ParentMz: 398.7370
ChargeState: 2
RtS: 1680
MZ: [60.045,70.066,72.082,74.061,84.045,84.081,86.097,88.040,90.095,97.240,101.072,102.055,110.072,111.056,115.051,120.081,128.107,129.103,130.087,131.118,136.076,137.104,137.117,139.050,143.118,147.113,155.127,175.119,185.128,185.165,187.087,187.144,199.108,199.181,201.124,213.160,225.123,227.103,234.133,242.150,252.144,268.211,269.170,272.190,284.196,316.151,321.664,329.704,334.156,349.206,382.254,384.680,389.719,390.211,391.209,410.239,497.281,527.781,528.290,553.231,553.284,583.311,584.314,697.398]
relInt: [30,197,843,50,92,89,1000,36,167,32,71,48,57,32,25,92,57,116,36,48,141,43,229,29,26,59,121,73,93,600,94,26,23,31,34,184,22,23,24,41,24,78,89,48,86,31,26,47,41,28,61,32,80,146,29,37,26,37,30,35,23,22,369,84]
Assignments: 155.127 is y1 | 269.170 is y2 | 382.254 is y3 | 497.281 is y4 | 584.314 is y5 | 697.398 is y6 | 349.206 is y6 2+ | 213.160 is b2 | 137.117 is y1-H2O | 252.144 is y2-NH3 | 185.165 is a2 | 201.124 is int. LS | 316.151 is int. LSD | 60.045 is Imm-S | 72.082 is Imm-V | 86.097 is Imm-L/I | 88.040 is Imm-D
Possible peptides:
  VLSDLNK(+8), 0.99
Mods: a heavy SILAC label on K7 | Elemental formula: C28[13C]6H61N7[15N]2O12 | Theoretical neutral mass: 795.4582 Da | Precursor mass error: +1.6 ppm | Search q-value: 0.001 | Protein's organism: Drosophila melanogaster | Measured neutral mass: 795.459 Da

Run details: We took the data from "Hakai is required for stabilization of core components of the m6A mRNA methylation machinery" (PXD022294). Taxonomy: Drosophila melanogaster. The sample was digested using trypsin. Instrument and fragmentation method: Q Exactive Plus, HCD.